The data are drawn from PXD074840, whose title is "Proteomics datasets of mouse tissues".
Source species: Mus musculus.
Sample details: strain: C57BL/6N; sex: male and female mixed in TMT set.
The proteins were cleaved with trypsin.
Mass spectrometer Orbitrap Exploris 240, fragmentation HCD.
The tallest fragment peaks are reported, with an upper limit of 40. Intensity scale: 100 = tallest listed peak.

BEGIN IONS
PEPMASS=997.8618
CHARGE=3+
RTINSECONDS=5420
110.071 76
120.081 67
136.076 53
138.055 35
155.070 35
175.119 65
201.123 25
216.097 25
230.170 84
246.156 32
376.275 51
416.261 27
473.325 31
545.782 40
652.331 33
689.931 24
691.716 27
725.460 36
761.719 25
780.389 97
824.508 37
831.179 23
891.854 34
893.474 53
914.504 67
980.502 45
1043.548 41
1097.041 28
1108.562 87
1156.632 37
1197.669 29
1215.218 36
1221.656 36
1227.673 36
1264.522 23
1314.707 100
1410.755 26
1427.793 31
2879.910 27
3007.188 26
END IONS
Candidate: (+229.16)-YC(+57.02)VQLSQIQSQISALEEQLQQIR (secure, 99%)
Mass error: -2.1 ppm
Taxon: Mus musculus
Labelled peaks: 175.12 is y1+ +R | 416.26 is y3+ +QI | 914.50 is y7+ | 1043.55 is y8+ +E | 1156.63 is y9+ +L | 1227.67 is y10+ +A | 1314.71 is y11+ +S | 1427.79 is y12+ +I | 652.33 is b3+ +(+229.16)-YC(+57.02)V | 780.39 is b4+ +Q | 893.47 is b5+ +L | 980.50 is b6+ +S | 1108.56 is b7+ +Q | 1221.66 is b8+ +I | 1410.76 is y12-NH3+ | 201.12 is internal LS | 216.10 is internal SQ | 136.08 is Imm-Y | 230.17 is whole tag